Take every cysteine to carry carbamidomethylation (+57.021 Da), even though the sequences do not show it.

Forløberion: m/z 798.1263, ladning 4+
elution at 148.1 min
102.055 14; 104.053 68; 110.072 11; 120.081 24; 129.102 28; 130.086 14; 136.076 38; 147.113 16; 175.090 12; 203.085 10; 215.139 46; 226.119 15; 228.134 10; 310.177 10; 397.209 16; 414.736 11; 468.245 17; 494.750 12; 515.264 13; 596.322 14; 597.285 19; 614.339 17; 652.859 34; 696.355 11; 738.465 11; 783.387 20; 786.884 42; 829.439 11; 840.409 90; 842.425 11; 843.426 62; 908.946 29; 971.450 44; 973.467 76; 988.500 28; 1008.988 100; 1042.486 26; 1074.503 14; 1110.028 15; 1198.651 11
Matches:
1. LFEELVRASSHSTDLMEAMAMGSVEASYK [99%]
Modifications: none
Molecular formula: C136H217N35O47S3
Bond coverage: 15 of 28
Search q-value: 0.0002
Protein: Isoform M1 of Pyruvate kinase PKM (PKM, P14618-2)
Position in protein: 394-422
Organism: Homo sapiens
Measured neutral mass: 3188.476 Da
Stretches of unproven order: L1-D14
Fragment ions: immonium E 102.055 | immonium M 104.053 | immonium H 110.072 | immonium F 120.081 | y1-H2O+ 129.102 | y1-NH3+ 130.086 | immonium Y 136.076 | y1+ 147.113 | int. AM-CO 175.090 | int. AM 203.085 | y2+ 310.177 | y3+ 397.209 | y4+ 468.245 | y5+ 597.285 | y6+ 696.355 | y7+ 783.387 | b14++ 786.884 | y8+ 840.409 | b15++ 843.426 | b16++ 908.946 | y9+ 971.450 | b17++ 973.467 | b18++ 1008.988 | y10+ 1042.486 | b19++ 1074.503 | b20++ 1110.028

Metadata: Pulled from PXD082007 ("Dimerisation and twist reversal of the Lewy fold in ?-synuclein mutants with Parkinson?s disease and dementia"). The sample material stems from Homo sapiens. Sarkosyl-insoluble pellets dissolved in hexafluoroisopropanol, dried, reduced/alkylated in urea, digested with Lys-C then trypsin, desalted on C18/Poros R3 stage tips; label-free LC-MS/MS on Q Exactive Plus Orbitrap. Sample conditions: material: brain; extract: sarkosyl-insoluble fraction; method: label-free LC-MS/MS, Q Exactive Plus. For digestion, trypsin was used. Frag. method: HCD.